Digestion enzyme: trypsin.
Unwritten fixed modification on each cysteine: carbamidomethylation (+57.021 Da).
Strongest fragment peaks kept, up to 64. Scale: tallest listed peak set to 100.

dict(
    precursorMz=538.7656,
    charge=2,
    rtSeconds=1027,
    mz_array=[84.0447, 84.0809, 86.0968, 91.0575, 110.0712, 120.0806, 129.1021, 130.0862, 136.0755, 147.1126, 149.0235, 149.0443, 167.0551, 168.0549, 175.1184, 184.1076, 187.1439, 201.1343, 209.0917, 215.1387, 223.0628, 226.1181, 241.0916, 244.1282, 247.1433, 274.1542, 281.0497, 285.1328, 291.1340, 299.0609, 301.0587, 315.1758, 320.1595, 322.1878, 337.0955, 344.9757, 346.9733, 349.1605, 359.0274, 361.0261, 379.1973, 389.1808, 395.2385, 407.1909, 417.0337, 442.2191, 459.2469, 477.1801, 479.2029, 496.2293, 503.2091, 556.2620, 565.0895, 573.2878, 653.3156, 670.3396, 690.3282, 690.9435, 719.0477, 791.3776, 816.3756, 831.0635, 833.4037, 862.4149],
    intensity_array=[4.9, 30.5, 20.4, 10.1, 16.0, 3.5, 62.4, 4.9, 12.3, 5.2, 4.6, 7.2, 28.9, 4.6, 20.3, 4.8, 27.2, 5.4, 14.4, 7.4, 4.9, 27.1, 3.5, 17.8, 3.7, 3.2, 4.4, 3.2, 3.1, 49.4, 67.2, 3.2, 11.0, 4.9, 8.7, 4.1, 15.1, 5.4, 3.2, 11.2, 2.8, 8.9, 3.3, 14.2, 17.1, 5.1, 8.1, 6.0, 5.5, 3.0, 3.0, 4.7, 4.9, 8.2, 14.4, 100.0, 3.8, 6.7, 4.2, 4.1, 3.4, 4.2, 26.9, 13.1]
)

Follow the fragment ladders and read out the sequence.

Given a precursor m/z of 538.7656 and a charge of 2+, the neutral mass equals 1075.517 Da.

The y series is read from the C-terminus and starts from water plus a proton (19.018):
y1 175.1184: +156.1006 = R
y2 322.1878: +147.0694 = F
y3 459.2469: +137.0591 = H
y4 573.2878: +114.0409 = N
y5 670.3396: +97.0518 = P
y6 833.4037: +163.0641 = Y
Last y ion to MH+: 243.12 = tentatively D + K, or G + W, or R + S, order unknown

In the b series, reading runs from the N-terminus and begins at a proton (1.007):
b2 244.1282: +243.1209 = tentatively D + K, or R + S, order unknown
b3 407.1909: +163.0627 = Y

Sequence with mass gaps: {243.1209}YPNHFR.

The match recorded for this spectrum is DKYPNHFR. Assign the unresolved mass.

- DK: calculated 243.122, observed 243.1209
The whole peptide comes to 1075.520 Da, against 1075.517 measured.

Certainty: confident
Fragment matches: 175.1184 y1, 322.1878 y2, 459.2469 y3, 573.2878 y4, 670.3396 y5, 833.4037 y6, 244.1282 b2, 407.1909 b3, 442.2191 y3-NH3, 556.2620 y4-NH3, 653.3156 y5-NH3, 816.3756 y6-NH3, 226.1181 b2-H2O, 389.1808 b3-H2O, 379.1973 a3, 349.1605 internal-PNH, 496.2293 internal-PNHF, 84.0809 imm(K-NH3), 110.0712 imm(H), 120.0806 imm(F), 136.0755 imm(Y)